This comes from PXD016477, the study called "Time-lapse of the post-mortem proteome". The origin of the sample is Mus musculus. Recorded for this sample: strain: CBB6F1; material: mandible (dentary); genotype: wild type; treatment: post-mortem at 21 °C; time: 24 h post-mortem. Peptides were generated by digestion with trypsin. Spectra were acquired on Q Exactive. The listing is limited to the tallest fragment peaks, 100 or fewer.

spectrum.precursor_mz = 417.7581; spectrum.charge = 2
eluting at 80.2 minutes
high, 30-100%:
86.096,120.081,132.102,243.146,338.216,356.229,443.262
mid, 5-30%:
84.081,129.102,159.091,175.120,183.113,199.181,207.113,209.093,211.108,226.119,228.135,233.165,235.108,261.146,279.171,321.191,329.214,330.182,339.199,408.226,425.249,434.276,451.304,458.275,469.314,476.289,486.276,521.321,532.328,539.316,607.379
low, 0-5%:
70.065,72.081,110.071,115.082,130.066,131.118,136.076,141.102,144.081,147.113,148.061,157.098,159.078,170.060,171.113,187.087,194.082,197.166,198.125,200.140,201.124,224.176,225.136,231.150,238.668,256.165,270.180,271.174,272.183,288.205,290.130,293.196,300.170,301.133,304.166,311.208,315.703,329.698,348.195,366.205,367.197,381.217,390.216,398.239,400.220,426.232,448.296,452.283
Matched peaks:
  132.102 y1 +L
  279.171 y2 +F
  366.205 y3 +S
  607.379 y5 +KL
  228.135 b2 +LN
  356.229 b3 +K
  469.314 b4 +L
  348.195 y3-H2O
  211.108 b2-NH3
  338.216 b3-H2O
  339.199 b3-NH3
  451.304 b4-H2O
  452.283 b4-NH3
  539.316 b5-NH3
  200.140 a2
  183.113 internal-LS-H2O
  201.124 internal-LS
  207.113 internal-SF-CO
  235.108 internal-SF
  243.146 internal-NK
  443.262 internal-NKLS
  476.289 internal-KLSF
  84.081 immonium K-NH3
  86.096 immonium L/I
  120.081 immonium F
Suggested sequence: LNKLSFL (85%)
PTMs: none
Theoretical neutral mass: 833.5011 Da
Mass error: +0.7 ppm
Share of listed intensity explained: 63%
Bond coverage: 5 of 6
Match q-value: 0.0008
Observed mass: 833.502 Da